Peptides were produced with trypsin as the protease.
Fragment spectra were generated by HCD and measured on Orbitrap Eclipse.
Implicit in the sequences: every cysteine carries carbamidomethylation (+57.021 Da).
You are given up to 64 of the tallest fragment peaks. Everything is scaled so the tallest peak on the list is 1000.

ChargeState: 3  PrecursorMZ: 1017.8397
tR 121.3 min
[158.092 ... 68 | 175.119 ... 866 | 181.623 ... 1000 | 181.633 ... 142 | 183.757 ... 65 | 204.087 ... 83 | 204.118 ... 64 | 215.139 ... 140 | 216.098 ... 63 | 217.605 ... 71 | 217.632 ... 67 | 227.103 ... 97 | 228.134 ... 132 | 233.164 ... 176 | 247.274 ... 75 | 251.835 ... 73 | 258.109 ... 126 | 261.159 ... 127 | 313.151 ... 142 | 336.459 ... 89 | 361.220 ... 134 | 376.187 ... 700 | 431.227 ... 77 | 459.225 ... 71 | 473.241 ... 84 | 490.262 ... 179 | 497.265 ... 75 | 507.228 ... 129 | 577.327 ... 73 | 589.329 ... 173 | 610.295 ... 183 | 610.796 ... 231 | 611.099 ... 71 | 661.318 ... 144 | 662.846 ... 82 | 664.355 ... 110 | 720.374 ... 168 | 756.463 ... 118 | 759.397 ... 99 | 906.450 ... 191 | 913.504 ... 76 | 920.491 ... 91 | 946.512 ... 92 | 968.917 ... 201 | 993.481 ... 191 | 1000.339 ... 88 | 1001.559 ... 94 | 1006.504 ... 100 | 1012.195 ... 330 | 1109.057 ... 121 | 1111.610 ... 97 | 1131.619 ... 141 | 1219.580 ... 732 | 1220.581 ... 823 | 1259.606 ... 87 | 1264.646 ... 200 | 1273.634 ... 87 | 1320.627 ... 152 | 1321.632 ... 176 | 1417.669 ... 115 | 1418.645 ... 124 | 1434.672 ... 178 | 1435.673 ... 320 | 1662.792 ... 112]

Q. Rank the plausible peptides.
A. FLDMPQSPLFTLNLNTPESWMVESVR (confidence 99%)

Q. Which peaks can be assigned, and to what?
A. 175.12: y1, 361.22: y3, 490.26: y4, 589.33: y5, 720.37: y6, 906.45: y7, 993.48: y8, 1219.58: y10, 610.30: y10^2, 1320.63: y11, 1434.67: y12, 261.16: b2, 376.19: b3, 507.23: b4, 158.09: y1-NH3, 1259.61: b11-H2O, 233.16: a2, 215.14: internal-TL, 216.10: internal-QS, 227.10: internal-PE, 228.13: internal-LN, 313.15: internal-PQS, 610.80: y10^2 M+1, 1220.58: y10 M+1, 1321.63: y11 M+1